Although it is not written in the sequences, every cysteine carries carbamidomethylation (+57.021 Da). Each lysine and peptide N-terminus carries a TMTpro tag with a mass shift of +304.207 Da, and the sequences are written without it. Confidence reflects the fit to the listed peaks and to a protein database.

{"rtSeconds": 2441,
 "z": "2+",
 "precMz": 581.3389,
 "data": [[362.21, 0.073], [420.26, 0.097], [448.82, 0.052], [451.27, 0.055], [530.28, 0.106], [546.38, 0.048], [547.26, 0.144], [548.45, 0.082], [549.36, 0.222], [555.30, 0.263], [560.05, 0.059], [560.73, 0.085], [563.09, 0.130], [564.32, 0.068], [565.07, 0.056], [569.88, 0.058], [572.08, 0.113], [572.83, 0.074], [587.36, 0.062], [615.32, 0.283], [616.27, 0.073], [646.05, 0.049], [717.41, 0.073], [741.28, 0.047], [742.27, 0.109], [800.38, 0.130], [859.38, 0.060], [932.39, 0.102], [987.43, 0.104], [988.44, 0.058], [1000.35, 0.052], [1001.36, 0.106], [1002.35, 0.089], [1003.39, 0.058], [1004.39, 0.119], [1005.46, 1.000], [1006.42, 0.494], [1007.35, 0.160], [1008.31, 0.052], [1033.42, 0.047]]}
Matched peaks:
* 547.26 = y4
* 800.38 = y7 +PGV
* 362.21 = b1 +G
* 615.32 = b4 +PGV
* 859.38 = b6 +PF
* 987.43 = b7 +Q
* 530.28 = y4-NH3
* 587.36 = a4
* 616.27 = b4 isotope
* 988.44 = b7 isotope
Peptide: GPGVPFQR (confidence 99%)
Elemental formula: C47[13C]7H85N13[15N]2O13; Theoretical neutral mass: 1160.6627 Da; Share of listed intensity explained: 21%; Taxon: Homo sapiens; Order not shown by the fragments: P2-V4, P5-F6

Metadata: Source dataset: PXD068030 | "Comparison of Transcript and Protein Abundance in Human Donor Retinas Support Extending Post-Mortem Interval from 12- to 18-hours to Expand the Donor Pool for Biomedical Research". Sample species: Homo sapiens. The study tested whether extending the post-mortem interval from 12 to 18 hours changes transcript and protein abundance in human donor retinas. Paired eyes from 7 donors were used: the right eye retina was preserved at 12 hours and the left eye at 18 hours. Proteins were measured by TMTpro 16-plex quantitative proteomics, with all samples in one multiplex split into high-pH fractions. The sample: material: retina (macular punch inferior to fovea); mixed in multiplex: post-mortem interval 12 h and 18 h, 7 donors; fraction: high pH fraction 23% acetonitrile. Proteolytic enzyme: trypsin. How were the spectra acquired? On Orbitrap Eclipse, using CID. MS2 resolution: low (0.5 m/z tolerance).